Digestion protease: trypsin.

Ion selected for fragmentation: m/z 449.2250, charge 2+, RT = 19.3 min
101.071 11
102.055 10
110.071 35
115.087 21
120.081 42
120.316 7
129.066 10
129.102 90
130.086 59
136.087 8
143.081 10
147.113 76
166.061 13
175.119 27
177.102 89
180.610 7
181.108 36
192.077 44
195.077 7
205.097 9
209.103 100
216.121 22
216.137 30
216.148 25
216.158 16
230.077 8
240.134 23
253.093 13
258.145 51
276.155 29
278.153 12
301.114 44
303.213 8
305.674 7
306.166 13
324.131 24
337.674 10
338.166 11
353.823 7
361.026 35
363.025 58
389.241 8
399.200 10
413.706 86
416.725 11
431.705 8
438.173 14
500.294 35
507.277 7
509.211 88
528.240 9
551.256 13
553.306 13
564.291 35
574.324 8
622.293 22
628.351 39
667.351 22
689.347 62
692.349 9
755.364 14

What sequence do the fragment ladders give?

Neutral mass 896.435 Da (precursor m/z 449.2250, 2+).

y ions: C-terminus first, starting mass water plus a proton (19.018):
y1 147.113: +128.095 = K
y2 276.155: +129.042 = E
y3 389.241: +113.086 = L/I
y5 574.324: +185.083 = a gap, perhaps A + N, or G + Q
y6 689.347: +115.023 = D
Interval from the last y ion to the full peptide (MH+): 208.10 = a gap, perhaps A + H

b series, N-terminal end first, starting from the mass of a proton (1.007):
b2 209.103: +208.096 = a gap, perhaps A + H
b3 324.131: +115.028 = D
b4 438.173: +114.042 = N
b5 509.211: +71.038 = A
b6 622.293: +113.082 = L/I
Subtract the last b ion from the whole peptide (MH+, less water): 257.14 = a gap, perhaps E + K, or R + T

From these steps alone: {208.096}DNALEK. Leu and Ile weigh the same, so both are written L.

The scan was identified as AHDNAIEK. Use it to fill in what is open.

- AH: calculated 208.096, observed 208.096
Its calculated mass is 896.435 Da, and the precursor gives 896.435.

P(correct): 99%
Identified fragments:
- E immonium, 102.055
- H immonium, 110.071
- y1-18, 129.102
- y1-17, 130.086
- y1, 147.113
- a2, 181.108
- b2, 209.103
- internal DN, 230.077
- internal HD, 253.093
- y2-18, 258.145
- y2, 276.155
- internal DNA, 301.114
- b3, 324.131
- y3, 389.241
- y7^2+, 413.706
- b4, 438.173
- b5, 509.211
- y5, 574.324
- b6, 622.293
- y6, 689.347